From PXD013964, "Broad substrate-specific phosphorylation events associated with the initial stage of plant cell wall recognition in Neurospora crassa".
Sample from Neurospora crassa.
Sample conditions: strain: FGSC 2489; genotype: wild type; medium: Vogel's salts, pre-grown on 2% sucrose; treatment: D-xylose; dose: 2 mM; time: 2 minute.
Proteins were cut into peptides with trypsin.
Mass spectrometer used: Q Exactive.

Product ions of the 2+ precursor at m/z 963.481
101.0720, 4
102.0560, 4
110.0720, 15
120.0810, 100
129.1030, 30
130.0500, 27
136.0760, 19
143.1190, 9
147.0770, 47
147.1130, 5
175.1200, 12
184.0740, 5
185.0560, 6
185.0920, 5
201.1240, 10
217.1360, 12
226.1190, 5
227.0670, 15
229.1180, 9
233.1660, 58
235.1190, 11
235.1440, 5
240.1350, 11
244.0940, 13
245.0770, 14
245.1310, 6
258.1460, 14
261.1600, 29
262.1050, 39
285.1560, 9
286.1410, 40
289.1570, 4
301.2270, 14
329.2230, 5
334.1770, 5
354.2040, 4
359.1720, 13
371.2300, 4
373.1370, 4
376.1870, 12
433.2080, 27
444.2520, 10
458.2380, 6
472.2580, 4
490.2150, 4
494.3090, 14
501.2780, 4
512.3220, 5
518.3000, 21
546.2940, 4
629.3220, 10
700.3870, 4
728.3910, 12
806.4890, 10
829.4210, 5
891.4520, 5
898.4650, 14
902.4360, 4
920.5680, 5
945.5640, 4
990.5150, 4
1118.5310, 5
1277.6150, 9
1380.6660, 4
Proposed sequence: FLDGIYVSEKGNIVEDQ
Assignment confidence: near certain
Modified residues: none
Elemental formula: C86H132N20O30
Monoisotopic mass: 1924.9418 Da
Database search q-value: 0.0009
From protein: 60S ribosomal protein L9 (NCU02744, Q7SGA6)
Residues the ladder does not order: F1-L2, Y6-V7, S8-I13, V14-E15
Peak annotations:
imm. Q	101.0720
imm. E	102.0560
imm. F	120.0810
y1-NH3	130.0500
imm. Y	136.0760
y1	147.0770
internal LD-CO	201.1240
internal LD	229.1180
a2	233.1660
internal EK-H2O	240.1350
y2-H2O	244.0940
y2-NH3	245.0770
internal EK	258.1460
b2	261.1600
y2	262.1050
internal GNI	285.1560
internal LDG	286.1410
internal GIY	334.1770
y3-H2O	373.1370
b3	376.1870
b4	433.2080
y4	490.2150
a5	518.3000
b5	546.2940
y10	1118.5310
y12	1380.6660